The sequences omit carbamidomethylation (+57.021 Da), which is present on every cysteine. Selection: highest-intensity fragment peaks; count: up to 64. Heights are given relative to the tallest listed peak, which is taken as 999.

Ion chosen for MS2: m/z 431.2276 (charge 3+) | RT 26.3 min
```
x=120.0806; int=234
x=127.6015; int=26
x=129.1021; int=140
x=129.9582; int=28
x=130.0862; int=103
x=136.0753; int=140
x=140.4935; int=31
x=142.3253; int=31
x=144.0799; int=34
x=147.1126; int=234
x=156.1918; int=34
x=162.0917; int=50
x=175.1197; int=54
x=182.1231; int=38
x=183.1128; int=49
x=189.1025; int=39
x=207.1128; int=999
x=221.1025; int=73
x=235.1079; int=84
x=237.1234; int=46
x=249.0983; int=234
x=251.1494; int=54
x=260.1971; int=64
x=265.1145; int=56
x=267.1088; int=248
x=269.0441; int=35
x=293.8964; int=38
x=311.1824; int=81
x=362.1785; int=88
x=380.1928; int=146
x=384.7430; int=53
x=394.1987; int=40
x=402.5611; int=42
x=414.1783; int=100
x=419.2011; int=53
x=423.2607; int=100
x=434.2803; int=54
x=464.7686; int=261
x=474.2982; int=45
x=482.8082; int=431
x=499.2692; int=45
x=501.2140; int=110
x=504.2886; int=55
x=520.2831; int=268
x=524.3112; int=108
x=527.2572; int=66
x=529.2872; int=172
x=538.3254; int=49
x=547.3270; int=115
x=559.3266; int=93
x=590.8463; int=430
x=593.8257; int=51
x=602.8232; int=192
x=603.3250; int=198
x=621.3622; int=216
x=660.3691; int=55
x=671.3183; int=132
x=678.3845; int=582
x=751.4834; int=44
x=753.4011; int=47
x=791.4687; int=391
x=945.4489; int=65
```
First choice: SFEHLGPTYIK
Est. probability: 99%
Not ruled out: none found
Molecular formula: C61H90N14O17
Calculated mass: 1290.6608 Da
Precursor error: +0.1 ppm
Matched intensity: 70%
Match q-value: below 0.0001
From protein: ABC1 atypical kinase-like domain-containing protein (ubiB1, A0A0D8FSK2)
Protein's organism: Ferrimicrobium acidiphilum
Precursor neutral mass: 1290.661 Da
What each peak is: [(147.11, "y1"), (260.20, "y2"), (423.26, "y3"), (524.31, "y4"), (621.36, "y5"), (311.18, "y5²⁺"), (678.38, "y6"), (791.47, "y7"), (464.77, "y8²⁺"), (529.29, "y9²⁺"), (602.82, "y10²⁺"), (235.11, "b2"), (501.21, "b4"), (671.32, "b6"), (129.10, "y1-H2O"), (130.09, "y1-NH3"), (660.37, "y6-H2O"), (520.28, "y9-H2O²⁺"), (593.83, "y10-H2O²⁺"), (207.11, "a2"), (249.10, "internal-EH-H2O"), (251.15, "internal-HL"), (267.11, "internal-EH"), (380.19, "internal-EHL"), (414.18, "internal-FEH"), (120.08, "Imm-F"), (136.08, "Imm-Y"), (603.33, "y10²⁺ iso1")]

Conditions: Source organism: Ferrimicrobium acidiphilum DSM 19497. Sample details: strain: DSM 19497; material: cells. Proteolysis was carried out with trypsin. MS2 spectra: HCD, acquired on Orbitrap Fusion.